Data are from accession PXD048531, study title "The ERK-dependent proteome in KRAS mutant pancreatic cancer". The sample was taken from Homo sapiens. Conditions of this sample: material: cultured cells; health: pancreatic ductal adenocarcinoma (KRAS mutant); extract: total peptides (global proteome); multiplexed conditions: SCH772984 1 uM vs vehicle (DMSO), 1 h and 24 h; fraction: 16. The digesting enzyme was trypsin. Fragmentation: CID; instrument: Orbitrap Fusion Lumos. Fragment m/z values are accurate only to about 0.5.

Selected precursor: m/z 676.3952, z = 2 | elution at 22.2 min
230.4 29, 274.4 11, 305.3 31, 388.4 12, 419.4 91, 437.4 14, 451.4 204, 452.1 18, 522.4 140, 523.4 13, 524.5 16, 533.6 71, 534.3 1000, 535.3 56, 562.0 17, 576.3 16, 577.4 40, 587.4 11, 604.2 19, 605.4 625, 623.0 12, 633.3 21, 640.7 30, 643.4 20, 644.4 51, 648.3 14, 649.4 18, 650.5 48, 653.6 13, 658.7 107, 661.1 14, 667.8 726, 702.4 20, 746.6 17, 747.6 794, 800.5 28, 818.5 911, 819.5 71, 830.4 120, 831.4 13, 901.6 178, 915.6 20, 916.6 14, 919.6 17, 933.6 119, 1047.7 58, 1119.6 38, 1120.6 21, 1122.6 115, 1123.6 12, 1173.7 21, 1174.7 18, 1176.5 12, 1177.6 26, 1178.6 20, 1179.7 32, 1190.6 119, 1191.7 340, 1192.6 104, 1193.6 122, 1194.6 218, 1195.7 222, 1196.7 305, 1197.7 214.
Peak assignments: 419.4 b1; 451.4 y1; 522.4 y2; 523.4 y2 isotope; 534.3 b2; 535.3 b2 isotope; 577.4 a3; 605.4 b3; 650.5 y3; 667.8 precursor-H2O++; 702.4 b4; 747.6 y4; 800.5 y5-H2O; 818.5 y5; 819.5 y5 isotope; 830.4 b5; 831.4 b5 isotope; 901.6 b6; 933.6 y6
Candidate: [TMTpro]-NDAPQAK[TMTpro]
Reliability: 99%
Also possible: none
Calculated mass: 1350.7753 Da
Precursor error: +0.4 ppm
Intensity explained: 66%
Bonds covered: 6 of 6
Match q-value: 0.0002
Protein: Zinc finger CCHC domain-containing protein 9 (ZCCHC9, Q8N567)
Location: 51-57
Species: Homo sapiens
Residues whose order the peaks leave open: none